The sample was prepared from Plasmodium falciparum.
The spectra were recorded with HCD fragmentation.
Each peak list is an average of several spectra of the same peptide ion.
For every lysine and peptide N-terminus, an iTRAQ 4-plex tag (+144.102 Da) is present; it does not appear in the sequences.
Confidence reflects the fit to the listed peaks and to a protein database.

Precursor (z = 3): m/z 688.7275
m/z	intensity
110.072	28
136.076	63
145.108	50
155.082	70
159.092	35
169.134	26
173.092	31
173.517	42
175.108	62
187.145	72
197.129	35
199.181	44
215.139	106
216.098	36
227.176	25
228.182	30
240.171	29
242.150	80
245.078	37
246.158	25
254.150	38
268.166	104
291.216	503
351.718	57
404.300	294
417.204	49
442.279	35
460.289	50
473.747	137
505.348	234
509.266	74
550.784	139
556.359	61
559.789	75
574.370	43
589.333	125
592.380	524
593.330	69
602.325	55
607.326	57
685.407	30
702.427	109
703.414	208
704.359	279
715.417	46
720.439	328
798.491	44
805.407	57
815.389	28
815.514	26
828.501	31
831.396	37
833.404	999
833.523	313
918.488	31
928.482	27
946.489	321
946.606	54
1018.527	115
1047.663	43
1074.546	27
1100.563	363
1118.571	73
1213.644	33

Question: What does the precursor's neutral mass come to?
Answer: Mass (neutral) 2063.161 Da, computed as (m/z − 1.00728) × 3.

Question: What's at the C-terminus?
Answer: It is lysine (K).

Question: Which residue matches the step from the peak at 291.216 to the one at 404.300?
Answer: Difference 113.084, in line with leucine or isoleucine (L/I) (residue mass 113.084).

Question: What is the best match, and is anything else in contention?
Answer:
1. TLTEDEIATILQSTLK 99%

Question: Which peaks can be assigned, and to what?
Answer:
145.108  tag ion
155.082  int(AT-H2O)
173.092  int(AT)
187.145  int(LT-CO)
197.129  int(LT-H2O)
199.181  int(IL-CO)
215.139  int(LT)
216.098  int(QS)
227.176  int(IL)
242.150  int(LQ)
245.078  int(ED)
246.158  b1
291.216  y1
351.718  y5-H2O++
404.300  y2
442.279  b3-H2O
460.289  b3
505.348  y3
574.370  y4-H2O
589.333  b4
592.380  y4
702.427  y5-H2O
703.414  y5-NH3
704.359  b5
720.439  y5
805.407  a6
815.389  b6-H2O
815.514  y6-H2O
833.404  b6
833.523  y6
918.488  a7
928.482  b7-H2O
946.489  b7
946.606  y7
1047.663  y8
1100.563  b9-H2O
1118.571  b9
1213.644  b10-H2O

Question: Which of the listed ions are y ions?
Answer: y1, y2, y3, y4, y5, y6, y7 and y8.